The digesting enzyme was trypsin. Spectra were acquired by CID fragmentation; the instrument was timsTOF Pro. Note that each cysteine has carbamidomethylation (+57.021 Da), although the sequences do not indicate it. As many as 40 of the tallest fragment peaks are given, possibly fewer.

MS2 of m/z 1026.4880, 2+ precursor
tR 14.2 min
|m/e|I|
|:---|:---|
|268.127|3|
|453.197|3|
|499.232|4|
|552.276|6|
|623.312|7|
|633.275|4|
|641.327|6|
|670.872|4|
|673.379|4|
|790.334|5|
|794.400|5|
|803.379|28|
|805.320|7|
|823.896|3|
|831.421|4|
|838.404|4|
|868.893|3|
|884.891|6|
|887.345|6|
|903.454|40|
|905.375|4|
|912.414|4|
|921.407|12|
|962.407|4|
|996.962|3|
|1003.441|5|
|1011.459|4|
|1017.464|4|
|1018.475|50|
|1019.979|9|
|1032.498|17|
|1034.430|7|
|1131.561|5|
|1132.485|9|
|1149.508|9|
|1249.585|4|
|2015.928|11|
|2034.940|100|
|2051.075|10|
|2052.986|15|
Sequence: QGPTSVAYVEVNNNSM(ox)LNV
Probability: 60%
Observed mass: 2050.961 Da
Assignments: [(552.276, "b6-H2O"), (623.312, "b7-H2O"), (641.327, "b7"), (790.334, "y7-NH3"), (903.454, "b9"), (921.407, "y8"), (1003.441, "y9-NH3"), (1017.464, "precursor-H2O++"), (1032.498, "b10"), (1131.561, "b11"), (1132.485, "y10-NH3"), (1149.508, "y10")]